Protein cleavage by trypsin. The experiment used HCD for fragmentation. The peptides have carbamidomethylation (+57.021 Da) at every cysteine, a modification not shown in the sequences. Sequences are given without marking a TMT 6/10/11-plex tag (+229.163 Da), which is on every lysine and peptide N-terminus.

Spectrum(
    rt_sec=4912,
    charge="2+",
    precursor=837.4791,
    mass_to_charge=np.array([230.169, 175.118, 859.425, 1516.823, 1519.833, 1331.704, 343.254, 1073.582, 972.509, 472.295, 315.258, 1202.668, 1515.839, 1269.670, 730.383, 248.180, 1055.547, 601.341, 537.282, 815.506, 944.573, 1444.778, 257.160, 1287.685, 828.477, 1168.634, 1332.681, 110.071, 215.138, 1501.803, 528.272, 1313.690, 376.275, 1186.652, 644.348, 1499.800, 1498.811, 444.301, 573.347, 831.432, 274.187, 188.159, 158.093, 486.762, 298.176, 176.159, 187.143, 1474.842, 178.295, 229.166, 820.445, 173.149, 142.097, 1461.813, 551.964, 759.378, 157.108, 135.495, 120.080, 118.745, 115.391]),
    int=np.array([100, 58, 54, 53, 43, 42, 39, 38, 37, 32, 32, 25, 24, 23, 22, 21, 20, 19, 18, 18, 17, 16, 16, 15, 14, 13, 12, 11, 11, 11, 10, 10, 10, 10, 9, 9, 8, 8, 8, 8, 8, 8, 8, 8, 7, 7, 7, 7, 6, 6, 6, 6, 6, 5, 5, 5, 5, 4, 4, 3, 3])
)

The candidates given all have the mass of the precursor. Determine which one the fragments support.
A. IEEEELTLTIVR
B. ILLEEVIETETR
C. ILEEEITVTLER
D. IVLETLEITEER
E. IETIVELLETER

Candidate A: IEEEELTLTIVR. The b and y ion matches total 13 for A, 3 for B, 3 for C, 3 for D and 6 for E.

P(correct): 0.99
Matched peaks:
175.118: y1
274.187: y2
944.573: y8
1202.668: y10
1331.704: y11
343.254: b1
472.295: b2
601.341: b3
730.383: b4
859.425: b5
972.509: b6
1186.652: b8
1287.685: b9
157.108: y1-H2O
158.093: y1-NH3
257.160: y2-NH3
1313.690: y11-H2O
1055.547: b7-H2O
1168.634: b8-H2O
1269.670: b9-H2O
315.258: a1
444.301: a2
573.347: a3
831.432: a5
828.477: precursor-H2O 2+
187.143: int LT-CO
215.138: int LT
230.169: tag ion